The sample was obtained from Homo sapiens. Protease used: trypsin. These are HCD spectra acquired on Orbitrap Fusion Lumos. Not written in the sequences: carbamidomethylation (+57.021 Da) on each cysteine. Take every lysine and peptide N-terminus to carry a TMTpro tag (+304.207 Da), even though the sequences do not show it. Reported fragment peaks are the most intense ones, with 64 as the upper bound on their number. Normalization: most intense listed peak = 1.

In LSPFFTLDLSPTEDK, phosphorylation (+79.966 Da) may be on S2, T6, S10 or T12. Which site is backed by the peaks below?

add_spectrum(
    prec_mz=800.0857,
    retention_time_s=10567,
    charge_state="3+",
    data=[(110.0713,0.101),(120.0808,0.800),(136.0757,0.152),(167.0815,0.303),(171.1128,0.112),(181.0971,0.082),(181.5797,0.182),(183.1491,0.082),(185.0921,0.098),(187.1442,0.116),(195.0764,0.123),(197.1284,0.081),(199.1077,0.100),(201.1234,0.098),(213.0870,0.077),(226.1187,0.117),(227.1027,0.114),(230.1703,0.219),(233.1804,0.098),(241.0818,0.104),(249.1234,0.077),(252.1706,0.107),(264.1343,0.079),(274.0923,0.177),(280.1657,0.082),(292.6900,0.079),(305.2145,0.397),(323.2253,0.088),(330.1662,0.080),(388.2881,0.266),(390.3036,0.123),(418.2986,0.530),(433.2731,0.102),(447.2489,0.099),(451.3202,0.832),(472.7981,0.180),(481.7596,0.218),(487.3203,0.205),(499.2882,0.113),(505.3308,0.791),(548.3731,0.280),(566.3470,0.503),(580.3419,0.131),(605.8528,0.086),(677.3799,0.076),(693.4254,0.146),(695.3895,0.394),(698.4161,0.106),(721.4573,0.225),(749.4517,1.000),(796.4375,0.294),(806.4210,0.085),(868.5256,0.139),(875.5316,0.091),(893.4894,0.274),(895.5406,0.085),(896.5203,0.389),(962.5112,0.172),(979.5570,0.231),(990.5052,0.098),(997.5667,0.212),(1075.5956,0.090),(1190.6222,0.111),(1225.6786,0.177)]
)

Judged by y5²⁺ at 447.2489, y4 at 796.4375 and y5 at 893.4894, the fit is to S10 and not to T12. The signal assigned to b6 at 997.5667 and b8 at 1225.6786 is compatible with S10 and not with T6. The assignment to S10 agrees with b2 at 505.3308, b4 at 749.4517 and b5 at 896.5203, while the assignment to S2 does not. The modification is on S10: LSPFFTLDLS[Phospho]PTEDK.

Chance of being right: 0.99
Annotation: 451.3202 y1 +K, 566.3470 y2 +D, 695.3895 y3 +E, 796.4375 y4 +T, 893.4894 y5 +P, 447.2489 y5²⁺, 418.2986 b1 +L, 505.3308 b2 +S, 749.4517 b4 +PF, 896.5203 b5 +F, 997.5667 b6 +T, 1225.6786 b8 +LD, 677.3799 y3-H2O, 962.5112 y6-H3PO4, 481.7596 y6-H3PO4²⁺, 1075.5956 y7-H3PO4, 1190.6222 y8-H3PO4, 487.3203 b2-H2O, 979.5570 b6-H2O, 390.3036 a1, 721.4573 a4, 868.5256 a5, 167.0815 SP-H2O internal, 171.1128 PT-CO internal, 181.0971 PT-H2O internal, 185.0921 SP internal, 199.1077 PT internal, 249.1234 FT internal, 330.1662 TLD internal, 120.0808 imm. F, 305.2145 tag ion